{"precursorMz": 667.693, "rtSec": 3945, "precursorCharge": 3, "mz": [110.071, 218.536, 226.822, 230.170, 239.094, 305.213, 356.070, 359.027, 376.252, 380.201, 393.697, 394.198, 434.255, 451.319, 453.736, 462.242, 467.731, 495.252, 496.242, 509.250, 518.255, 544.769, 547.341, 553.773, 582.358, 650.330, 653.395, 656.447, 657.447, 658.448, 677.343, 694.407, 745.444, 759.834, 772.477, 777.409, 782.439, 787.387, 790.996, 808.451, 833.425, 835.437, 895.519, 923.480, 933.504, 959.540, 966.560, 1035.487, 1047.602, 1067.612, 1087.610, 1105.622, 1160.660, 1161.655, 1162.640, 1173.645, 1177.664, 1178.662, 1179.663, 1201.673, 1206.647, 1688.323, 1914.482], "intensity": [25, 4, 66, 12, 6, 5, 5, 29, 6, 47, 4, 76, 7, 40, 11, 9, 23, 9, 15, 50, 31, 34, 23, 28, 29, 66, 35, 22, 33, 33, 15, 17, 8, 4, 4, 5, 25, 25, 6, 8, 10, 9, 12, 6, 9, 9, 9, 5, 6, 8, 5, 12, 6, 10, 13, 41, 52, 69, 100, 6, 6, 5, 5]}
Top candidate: (tmtpro)-TEDHFTALEAMK(tmtpro) (0.99)
Modifications: a TMTpro tag on the N-terminus and a TMTpro tag on K12 | Formula: C76[13C]14H143N17[15N]4O27S | Share of listed intensity explained: 40% | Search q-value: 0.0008 | Protein: 3-hxdroxyacyl-CoA dehydrogenase (Bd2691, Q6MJS7)
Annotated peaks: 451.319 -> y1 +K(tmtpro); 582.358 -> y2 +M; 653.395 -> y3 +A; 782.439 -> y4 +E; 895.519 -> y5 +L; 966.560 -> y6 +A; 1067.612 -> y7 +T; 650.330 -> b3 +(tmtpro)-TED; 787.387 -> b4 +H; 394.198 -> b4^2; 467.731 -> b5^2 +F; 518.255 -> b6^2 +T; 553.773 -> b7^2 +A; 509.250 -> b6-18^2; 544.769 -> b7-18^2; 110.071 -> imm(H); 305.213 -> whole tag

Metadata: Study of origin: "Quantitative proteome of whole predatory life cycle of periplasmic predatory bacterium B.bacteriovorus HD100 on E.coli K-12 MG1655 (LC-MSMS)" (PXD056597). The biological material was derived from Bdellovibrio bacteriovorus HD100. Sample conditions: strain: HD100 and K-12 MG1655; material: cell pellet; genotype: wild type; medium: Ca/HEPES buffer. Digest: trypsin. Measurements were performed with Orbitrap Fusion Lumos as the instrument.